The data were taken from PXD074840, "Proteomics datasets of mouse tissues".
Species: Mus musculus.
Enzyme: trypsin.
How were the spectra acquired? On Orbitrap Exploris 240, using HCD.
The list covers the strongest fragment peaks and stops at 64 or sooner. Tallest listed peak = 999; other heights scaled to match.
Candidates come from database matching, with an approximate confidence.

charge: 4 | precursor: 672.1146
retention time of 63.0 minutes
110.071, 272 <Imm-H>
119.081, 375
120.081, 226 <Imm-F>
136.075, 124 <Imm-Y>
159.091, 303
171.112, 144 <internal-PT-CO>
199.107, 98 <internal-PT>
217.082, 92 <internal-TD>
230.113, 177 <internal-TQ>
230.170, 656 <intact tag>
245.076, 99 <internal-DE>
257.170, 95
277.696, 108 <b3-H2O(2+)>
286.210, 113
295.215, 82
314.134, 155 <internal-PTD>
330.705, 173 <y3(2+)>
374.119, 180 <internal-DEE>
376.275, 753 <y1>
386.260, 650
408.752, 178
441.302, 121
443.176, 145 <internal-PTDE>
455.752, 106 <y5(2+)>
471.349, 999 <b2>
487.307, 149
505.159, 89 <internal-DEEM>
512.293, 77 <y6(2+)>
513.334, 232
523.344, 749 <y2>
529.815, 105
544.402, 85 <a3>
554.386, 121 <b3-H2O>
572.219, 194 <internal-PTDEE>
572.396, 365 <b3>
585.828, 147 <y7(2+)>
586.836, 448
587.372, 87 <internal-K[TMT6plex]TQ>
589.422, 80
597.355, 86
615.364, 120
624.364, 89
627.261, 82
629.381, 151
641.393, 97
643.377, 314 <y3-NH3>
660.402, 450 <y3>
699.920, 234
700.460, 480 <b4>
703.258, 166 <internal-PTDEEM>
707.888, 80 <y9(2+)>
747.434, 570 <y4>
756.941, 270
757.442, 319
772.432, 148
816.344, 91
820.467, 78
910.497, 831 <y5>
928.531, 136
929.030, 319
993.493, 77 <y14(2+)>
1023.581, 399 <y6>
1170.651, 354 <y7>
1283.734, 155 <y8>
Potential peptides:
  LK[TMT6plex]TQPTDEEMLFIYSHFK[TMT6plex] | 99%
Modifications: a TMT 6/10/11-plex tag on K2 and a TMT 6/10/11-plex tag on K18
Calculated mass: 2684.4290 Da
Precursor error: +0.1 ppm
Intensity explained: 67%
Backbone bonds with an ion: 12 of 17
Species: Mus musculus
Precursor neutral mass: 2684.429 Da
Order not fixed by the main ion series: L1-K2, P5-E9